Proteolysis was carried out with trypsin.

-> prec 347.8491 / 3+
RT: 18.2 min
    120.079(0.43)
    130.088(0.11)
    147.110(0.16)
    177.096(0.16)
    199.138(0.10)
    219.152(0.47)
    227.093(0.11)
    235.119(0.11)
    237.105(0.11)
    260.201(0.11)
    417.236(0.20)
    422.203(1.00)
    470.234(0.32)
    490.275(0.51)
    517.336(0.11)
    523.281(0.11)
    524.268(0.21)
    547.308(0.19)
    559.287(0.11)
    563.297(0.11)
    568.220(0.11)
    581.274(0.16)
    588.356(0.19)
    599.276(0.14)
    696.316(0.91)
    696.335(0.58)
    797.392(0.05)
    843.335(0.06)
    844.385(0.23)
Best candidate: VVFPEHADK
Chance of being right: 0.99
Mods: none | Error: -3.5 ppm | Matched intensity: 42% | Cleavages seen: 5 of 8 | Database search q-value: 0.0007 | Precursor neutral mass: 1040.525 Da | Residues the ladder does not order: H6-D8
Peak annotations: Imm-F = 120.079 | y1-NH3+ = 130.088 | y1+ = 147.110 | b2+ = 199.138 | y7++ = 422.203 | y4+ = 470.234 | y5-H2O+ = 581.274 | y5+ = 599.276 | y6+ = 696.335